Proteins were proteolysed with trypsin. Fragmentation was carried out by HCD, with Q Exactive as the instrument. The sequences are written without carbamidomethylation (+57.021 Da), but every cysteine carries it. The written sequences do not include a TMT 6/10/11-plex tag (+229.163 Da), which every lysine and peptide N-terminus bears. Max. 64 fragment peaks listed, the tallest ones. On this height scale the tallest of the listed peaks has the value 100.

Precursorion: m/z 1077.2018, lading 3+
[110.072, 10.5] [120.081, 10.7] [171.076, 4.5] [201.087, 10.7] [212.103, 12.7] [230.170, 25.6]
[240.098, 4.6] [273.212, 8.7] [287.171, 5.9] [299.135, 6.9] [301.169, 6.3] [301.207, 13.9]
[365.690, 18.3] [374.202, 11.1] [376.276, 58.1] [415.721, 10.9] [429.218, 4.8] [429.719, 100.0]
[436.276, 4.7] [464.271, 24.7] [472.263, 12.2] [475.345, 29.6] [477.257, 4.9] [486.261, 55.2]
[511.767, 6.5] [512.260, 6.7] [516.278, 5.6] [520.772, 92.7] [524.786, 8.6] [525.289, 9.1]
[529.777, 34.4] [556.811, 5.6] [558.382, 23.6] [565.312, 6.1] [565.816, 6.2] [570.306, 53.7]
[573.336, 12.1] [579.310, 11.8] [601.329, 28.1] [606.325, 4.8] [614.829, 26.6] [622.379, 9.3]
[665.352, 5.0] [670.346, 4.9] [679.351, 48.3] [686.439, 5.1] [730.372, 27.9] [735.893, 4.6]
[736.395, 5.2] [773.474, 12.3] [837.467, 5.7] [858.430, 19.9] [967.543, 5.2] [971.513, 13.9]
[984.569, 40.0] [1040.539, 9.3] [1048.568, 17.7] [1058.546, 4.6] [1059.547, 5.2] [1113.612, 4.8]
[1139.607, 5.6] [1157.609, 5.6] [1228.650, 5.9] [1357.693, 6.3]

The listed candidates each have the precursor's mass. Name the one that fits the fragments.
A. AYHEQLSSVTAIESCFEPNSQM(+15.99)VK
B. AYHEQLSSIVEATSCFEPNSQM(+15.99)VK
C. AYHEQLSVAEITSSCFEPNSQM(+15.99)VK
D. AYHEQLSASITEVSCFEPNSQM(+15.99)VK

Option C. Count the b and y ions that match: 18 for A, 18 for B, 25 for C and 19 for D.

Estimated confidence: very high, 99%
Peak annotations: 110.072 is Imm-H, 120.081 is Imm-F, 201.087 is AE internal, 212.103 is PN internal, 230.170 is cleaved tag, 273.212 is a1, 299.135 is PNS internal, 301.169 is b3++, 301.207 is b1, 365.690 is b4++, 376.276 is y1, 429.719 is b5++, 436.276 is a2, 464.271 is b2, 475.345 is y2, 477.257 is b6-H2O++, 486.261 is b6++, 516.278 is y7-NH3++, 520.772 is b7-H2O++, 524.786 is y7++, 525.289 is y7++ isotope, 529.777 is b7++, 558.382 is y3-CH4SO, 570.306 is b8-H2O++, 573.336 is a3, 579.310 is b8++, 601.329 is b3, 614.829 is b9++, 622.379 is y3, 670.346 is b10-H2O++, 679.351 is b10++, 686.439 is y4-CH4SO, 730.372 is b4, 735.893 is b11++, 736.395 is b11++ isotope, 773.474 is y5-CH4SO, 837.467 is y5, 858.430 is b5, 971.513 is b6, 984.569 is y7-CH4SO, 1040.539 is b7-H2O, 1048.568 is y7, 1058.546 is b7, 1059.547 is b7 isotope, 1113.612 is y8-CH4SO, 1139.607 is b8-H2O, 1157.609 is b8, 1228.650 is b9, 1357.693 is b10